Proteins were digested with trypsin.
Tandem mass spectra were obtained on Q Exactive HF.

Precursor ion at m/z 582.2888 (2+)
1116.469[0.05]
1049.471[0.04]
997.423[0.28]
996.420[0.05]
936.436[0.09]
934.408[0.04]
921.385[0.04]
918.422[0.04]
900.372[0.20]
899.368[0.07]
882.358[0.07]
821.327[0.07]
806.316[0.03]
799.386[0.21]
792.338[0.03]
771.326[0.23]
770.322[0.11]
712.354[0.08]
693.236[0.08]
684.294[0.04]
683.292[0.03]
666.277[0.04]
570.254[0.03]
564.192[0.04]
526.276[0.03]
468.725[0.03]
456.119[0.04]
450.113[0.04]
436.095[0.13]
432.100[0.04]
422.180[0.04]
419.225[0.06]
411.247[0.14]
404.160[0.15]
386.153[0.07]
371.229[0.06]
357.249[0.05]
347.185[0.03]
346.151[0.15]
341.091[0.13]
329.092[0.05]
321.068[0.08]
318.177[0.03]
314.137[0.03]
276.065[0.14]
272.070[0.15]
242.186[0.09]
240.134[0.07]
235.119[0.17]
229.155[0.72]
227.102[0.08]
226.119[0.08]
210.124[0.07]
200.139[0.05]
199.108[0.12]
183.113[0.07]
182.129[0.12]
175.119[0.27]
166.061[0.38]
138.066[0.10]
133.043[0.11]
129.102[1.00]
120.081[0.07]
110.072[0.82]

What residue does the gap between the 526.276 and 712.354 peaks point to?
A residue mass of 186.079, that of tryptophan (W), matches the observed gap of 186.078.

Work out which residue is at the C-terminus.
Arginine (R).

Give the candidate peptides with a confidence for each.
QVHSWDVHR
ID confidence: almost certain
Next best: n/a

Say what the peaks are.
110.072 immonium H; 175.119 y1; 200.139 a2; 210.124 b2-H2O; 347.185 b3-H2O; 411.247 y3; 468.725 y7²⁺; 526.276 y4; 712.354 y5; 799.386 y6

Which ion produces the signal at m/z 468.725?
m/z 468.725, ion y7²⁺, the last 7 residues (HSWDVHR), charge 2+.

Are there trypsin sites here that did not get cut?
Count: 0.

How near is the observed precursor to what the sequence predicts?
Referenced to the computed m/z of 582.2889, the error is -0.1 ppm.